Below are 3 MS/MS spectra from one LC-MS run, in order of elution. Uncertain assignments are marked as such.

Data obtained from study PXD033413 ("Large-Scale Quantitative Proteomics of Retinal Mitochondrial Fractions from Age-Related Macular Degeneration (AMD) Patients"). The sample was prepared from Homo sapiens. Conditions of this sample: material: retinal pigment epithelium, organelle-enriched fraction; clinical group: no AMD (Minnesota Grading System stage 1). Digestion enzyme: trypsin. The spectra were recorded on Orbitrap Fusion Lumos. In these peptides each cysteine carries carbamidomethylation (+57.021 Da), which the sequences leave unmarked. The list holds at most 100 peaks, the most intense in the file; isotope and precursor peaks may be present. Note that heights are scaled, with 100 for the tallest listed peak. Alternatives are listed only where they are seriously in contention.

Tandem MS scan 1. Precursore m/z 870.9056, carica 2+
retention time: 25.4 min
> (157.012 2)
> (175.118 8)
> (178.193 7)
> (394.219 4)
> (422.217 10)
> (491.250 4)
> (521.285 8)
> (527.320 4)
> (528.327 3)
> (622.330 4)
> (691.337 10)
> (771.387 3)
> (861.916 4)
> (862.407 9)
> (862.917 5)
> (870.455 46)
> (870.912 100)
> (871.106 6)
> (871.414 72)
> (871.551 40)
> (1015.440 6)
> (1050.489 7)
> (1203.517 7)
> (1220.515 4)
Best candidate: GNLHVTSPEDAECRR
Confidence in the match: 90%
Other possibilities: none in contention
Modified residues: only the fixed ones
Theoretical neutral mass: 1739.8009 Da
Protein match: Sickle tail protein homolog (KIAA1217, Q5T5P2)
Position in protein: 28-42
Order taken from the database: G1-H4, S7-D10, A11-E12, C13-R14
Assigned peaks: 175.12 [y1] | 394.22 [a4] | 422.22 [b4] | 491.25 [y3] | 521.29 [b5] | 622.33 [b6] | 691.34 [y5] | 861.92 [parent-H2O^2] | 862.41 [parent-NH3^2] | 870.91 [parent^2] | 871.41 [parent^2 13C] | 1015.44 [y8-NH3] | 1050.49 [b10] | 1203.52 [y10-NH3] | 1220.52 [y10]

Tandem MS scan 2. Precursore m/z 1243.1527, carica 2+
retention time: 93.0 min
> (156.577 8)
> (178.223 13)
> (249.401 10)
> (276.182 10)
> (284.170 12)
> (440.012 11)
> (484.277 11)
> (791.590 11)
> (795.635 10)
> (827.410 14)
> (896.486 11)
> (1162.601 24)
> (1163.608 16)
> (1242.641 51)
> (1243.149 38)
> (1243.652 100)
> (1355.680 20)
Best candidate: GIELAYLEQLHGQHEAWLIHK
Confidence in the match: 60%
Other possibilities: none in contention
Assigned peaks: 284.17 [y2] | 484.28 [b5] | 896.49 [y7] | 1243.15 [parent^2] | 1243.65 [parent^2 13C] | 1355.68 [y11]

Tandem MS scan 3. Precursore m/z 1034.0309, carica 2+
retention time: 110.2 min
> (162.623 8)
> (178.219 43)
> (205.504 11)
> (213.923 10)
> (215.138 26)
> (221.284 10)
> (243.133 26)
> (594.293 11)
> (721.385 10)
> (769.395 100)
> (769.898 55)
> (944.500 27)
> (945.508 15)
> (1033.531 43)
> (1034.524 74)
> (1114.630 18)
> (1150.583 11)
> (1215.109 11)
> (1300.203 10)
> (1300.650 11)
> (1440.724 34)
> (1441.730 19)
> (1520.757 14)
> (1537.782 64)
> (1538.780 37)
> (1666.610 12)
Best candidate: EILSSPPNDAVGELEQQLK
Confidence in the match: 90%
Other possibilities: none in contention
Modified residues: none
Theoretical neutral mass: 2066.0532 Da
Protein match: Protein Hook homolog 1 (HOOK1, Q9UJC3)
Position in protein: 163-181
Order taken from the database: E1-I2, L3-S5, P7-V11, G12-K19
Assigned peaks: 215.14 [a2] | 243.13 [b2] | 769.40 [y14^2] | 769.90 [y14^2 13C] | 944.50 [y8] | 945.51 [y8 13C] | 1440.72 [y13] | 1441.73 [y13 13C] | 1520.76 [y14-NH3] | 1537.78 [y14] | 1538.78 [y14 13C]